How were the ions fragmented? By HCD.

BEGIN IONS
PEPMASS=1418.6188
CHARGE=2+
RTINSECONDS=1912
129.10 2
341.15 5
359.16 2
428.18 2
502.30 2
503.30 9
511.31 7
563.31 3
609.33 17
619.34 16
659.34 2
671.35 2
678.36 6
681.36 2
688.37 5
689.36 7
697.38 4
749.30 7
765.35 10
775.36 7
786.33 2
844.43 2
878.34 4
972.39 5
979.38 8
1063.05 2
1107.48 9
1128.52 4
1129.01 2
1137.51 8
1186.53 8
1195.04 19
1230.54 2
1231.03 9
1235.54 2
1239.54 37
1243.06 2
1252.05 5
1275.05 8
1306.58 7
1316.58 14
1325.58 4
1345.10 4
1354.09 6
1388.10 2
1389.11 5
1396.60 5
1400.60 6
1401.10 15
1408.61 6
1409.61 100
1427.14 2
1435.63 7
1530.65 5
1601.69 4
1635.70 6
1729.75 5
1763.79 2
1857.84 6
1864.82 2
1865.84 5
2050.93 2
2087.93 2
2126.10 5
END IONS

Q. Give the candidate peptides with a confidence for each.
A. EGTAPSENGETKAEEAQKTESVDNEGE, confident, 99%

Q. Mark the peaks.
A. 749.30 [y7], 878.34 [y8 +E], 979.38 [y9 +T], 1107.48 [y10 +K], 1235.54 [y11 +Q], 1306.58 [y12 +A], 1435.63 [y13 +E], 1635.70 [y15 +AE], 1763.79 [y16 +K], 1864.82 [y17 +T], 2050.93 [y19 +GE], 1239.54 [y23^2], 1275.05 [y24^2 +A], 1325.58 [y25^2 +T], 1354.09 [y26^2 +G], 359.16 [b4], 786.33 [b8], 972.39 [b10 +GE], 1530.65 [b15], 1601.69 [b16 +A], 1729.75 [b17 +Q], 1857.84 [b18 +K], 2087.93 [b20 +TE], 1137.51 [b22^2 +SV], 1195.04 [b23^2 +D], 1252.05 [b24^2 +N], 1316.58 [b25^2 +E], 1345.10 [b26^2 +G], 1230.54 [y23-H2O^2], 1231.03 [y23-NH3^2], 341.15 [b4-H2O], 1128.52 [b22-H2O^2], 1129.01 [b22-NH3^2], 1186.53 [b23-NH3^2], 1243.06 [b24-H2O^2], 1409.61 [precursor-H2O^2], 428.18 [PSEN internal]

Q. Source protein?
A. High mobility group nucleosome-binding domain-containing protein 3 (HMGN3, Q15651), residues 73 to 99.

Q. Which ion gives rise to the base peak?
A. Ion: precursor-H2O^2. m/z: 1409.61. Corresponds to the whole peptide after loss of water.

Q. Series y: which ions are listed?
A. y7, y8, y9, y10, y11, y12, y13, y15, y16, y17, y19, y23, y24, y25 and y26.